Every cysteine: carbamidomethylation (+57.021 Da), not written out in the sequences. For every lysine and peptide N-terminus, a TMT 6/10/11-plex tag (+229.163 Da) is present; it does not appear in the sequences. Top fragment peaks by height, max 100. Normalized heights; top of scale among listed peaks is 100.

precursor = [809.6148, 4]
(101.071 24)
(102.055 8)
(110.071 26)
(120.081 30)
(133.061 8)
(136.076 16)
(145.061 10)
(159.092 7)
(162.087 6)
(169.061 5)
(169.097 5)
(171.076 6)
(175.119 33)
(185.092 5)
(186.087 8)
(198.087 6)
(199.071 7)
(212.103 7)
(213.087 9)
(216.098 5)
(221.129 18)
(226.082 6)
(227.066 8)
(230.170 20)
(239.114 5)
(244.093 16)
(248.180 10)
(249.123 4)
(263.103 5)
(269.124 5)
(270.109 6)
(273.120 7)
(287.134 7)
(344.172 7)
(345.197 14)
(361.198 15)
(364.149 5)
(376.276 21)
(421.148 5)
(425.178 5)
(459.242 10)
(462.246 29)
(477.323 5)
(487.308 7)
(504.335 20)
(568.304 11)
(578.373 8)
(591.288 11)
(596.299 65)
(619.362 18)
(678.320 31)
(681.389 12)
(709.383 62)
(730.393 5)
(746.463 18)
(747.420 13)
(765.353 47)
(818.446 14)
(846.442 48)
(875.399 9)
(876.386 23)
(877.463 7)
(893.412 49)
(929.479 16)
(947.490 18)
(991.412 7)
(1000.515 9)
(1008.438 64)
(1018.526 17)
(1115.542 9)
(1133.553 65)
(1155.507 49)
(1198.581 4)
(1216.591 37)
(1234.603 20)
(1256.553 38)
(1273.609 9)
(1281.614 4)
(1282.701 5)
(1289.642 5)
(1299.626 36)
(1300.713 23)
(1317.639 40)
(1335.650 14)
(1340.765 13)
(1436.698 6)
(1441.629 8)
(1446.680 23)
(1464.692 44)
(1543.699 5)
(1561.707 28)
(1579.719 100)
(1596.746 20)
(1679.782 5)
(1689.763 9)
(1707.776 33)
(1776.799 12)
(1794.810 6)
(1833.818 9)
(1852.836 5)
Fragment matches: immonium Q at 101.07; immonium E at 102.06; immonium H at 110.07; immonium F at 120.08; internal SG at 145.06; immonium W at 159.09; y1 at 175.12; internal GQ at 186.09; internal QS-H2O at 198.09; internal QS at 216.10; internal TF-CO at 221.13; tag ion at 230.17; internal HT at 239.11; internal DQ at 244.09; internal TF at 249.12; internal FD at 263.10; internal GQT-H2O at 269.12; internal QSG at 273.12; internal GQT at 287.13; y2-NH3 at 344.17; b1 at 345.20; y2 at 361.20; internal TFD at 364.15; internal HTAD at 425.18; b2 at 459.24; y3 at 462.25; a3 at 568.30; y4 at 591.29; b3 at 596.30; y5 at 678.32; a4 at 681.39; b4 at 709.38; y6 at 765.35; a5 at 818.45; b5 at 846.44; y7-H2O at 875.40; y7-NH3 at 876.39; y7 at 893.41; b6-H2O at 929.48; b6 at 947.49; y8-NH3 at 991.41; b7-H2O at 1000.52; y8 at 1008.44; b7 at 1018.53; b8-H2O at 1115.54; b8 at 1133.55; y9 at 1155.51; b9-H2O at 1216.59; b9 at 1234.60; y10 at 1256.55; b10-H2O at 1317.64; b10 at 1335.65; a11 at 1436.70; y12 at 1441.63; b11-H2O at 1446.68; b11 at 1464.69; b12-H2O at 1561.71; b12 at 1579.72; a13 at 1679.78; b13-H2O at 1689.76; b13 at 1707.78; b14-H2O at 1776.80; b14 at 1794.81; b15-H2O at 1833.82
Peptide: DNHIHTADTTEDQSGQTFDQSSETWR
Assignment confidence: 0.99
Close rivals: none found
Formula: C131[13C]4H200N39[15N]O53 | Precursor mass error: +0.4 ppm | Matched intensity: 80% | From protein: Potassium-transporting ATPase alpha chain 1 (ATP4A, P20648) | Organism: Homo sapiens | Neutral mass: 3234.430 Da | Order not fixed by the main ion series: G15-Q16

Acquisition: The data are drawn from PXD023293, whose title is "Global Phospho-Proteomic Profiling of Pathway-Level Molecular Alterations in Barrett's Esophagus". organism=Homo sapiens. Protein cleavage by trypsin. MS instrument: Q Exactive HF-X. Multiply charged fragments may be listed at their singly charged m/z, since the data were charge-deconvoluted.